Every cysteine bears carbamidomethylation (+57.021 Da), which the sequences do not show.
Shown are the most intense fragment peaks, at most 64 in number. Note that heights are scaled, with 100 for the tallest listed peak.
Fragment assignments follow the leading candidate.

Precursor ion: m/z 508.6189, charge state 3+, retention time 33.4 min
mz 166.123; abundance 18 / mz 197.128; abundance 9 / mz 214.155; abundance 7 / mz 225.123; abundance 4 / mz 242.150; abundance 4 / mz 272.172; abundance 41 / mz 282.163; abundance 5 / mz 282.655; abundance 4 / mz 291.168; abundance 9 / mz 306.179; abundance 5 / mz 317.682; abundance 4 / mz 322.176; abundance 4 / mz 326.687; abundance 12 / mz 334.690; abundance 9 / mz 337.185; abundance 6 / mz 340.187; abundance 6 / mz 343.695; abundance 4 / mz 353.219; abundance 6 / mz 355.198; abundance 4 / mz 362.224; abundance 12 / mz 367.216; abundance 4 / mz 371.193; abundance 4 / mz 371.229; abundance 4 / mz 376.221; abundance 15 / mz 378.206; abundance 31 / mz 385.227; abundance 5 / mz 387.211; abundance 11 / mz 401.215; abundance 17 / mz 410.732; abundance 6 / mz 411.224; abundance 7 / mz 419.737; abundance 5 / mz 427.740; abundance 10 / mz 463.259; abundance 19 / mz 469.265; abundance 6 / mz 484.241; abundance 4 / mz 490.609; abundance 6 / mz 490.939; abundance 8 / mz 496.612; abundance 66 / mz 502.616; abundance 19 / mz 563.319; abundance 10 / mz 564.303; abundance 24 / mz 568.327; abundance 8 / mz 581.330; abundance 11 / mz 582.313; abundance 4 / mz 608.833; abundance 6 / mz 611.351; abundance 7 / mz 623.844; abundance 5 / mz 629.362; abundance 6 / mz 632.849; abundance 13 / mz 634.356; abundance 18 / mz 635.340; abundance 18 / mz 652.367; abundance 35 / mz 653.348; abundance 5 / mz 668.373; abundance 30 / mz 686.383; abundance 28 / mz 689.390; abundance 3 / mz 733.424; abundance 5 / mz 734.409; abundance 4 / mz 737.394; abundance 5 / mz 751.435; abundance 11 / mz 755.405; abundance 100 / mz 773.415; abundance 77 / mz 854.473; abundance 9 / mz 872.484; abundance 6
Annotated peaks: none
Possible sequences: unknown

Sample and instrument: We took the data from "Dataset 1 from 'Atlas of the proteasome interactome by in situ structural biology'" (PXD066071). Organism(s): Homo sapiens. The sample: treatment: in situ SDA crosslinking with UV; fraction: SEC fraction 8. The proteins underwent trypsin digestion. Acquisition was done on Orbitrap Eclipse.